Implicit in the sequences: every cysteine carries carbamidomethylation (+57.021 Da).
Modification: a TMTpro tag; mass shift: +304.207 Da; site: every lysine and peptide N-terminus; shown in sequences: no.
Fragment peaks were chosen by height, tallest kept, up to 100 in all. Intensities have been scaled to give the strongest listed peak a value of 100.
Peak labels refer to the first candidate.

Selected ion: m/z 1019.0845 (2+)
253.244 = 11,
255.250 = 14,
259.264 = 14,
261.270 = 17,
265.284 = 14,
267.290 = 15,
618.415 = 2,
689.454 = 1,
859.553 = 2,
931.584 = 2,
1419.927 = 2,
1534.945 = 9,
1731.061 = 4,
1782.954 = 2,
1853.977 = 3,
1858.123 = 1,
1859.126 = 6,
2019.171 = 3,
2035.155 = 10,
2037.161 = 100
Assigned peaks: 618.415 b3 | 689.454 b4 | 859.553 b6 | 1419.927 b9 | 1534.945 b10 | 1731.061 b12 | 1859.126 b13 | 2037.161 precursor
Candidate: VTIAGLAGKDPVQC
Match confidence: 0.90
PTMs: only the fixed ones
Elemental formula: C77[13C]14H155N19[15N]4O26S
Calculated monoisotopic mass: 2036.1585 Da
Error: -2.0 ppm
Share of listed intensity explained: 54%
Bond coverage: 7 of 13
Source protein: protein deglycase (Park7, G3IEU2)
Organism: Cricetulus griseus
Measured neutral mass: 2036.154 Da
Termini: one end was not made by the enzyme
Stretches of unproven order: V1-I3, G5-L6, A7-K9, P11-V12

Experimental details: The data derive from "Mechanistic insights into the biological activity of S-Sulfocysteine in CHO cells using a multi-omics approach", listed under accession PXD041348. This one is from Cricetulus griseus. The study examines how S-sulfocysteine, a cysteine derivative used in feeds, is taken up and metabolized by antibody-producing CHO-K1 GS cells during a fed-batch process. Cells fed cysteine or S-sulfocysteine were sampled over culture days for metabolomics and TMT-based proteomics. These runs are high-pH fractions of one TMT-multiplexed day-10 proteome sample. Experimental condition: run type: fraction series; strain: CHO-K1 GS; material: cells; extract: tryptic peptides, high pH reversed-phase fraction; fraction: fraction 4. Digest: trypsin. The instrument in this experiment was timsTOF Pro.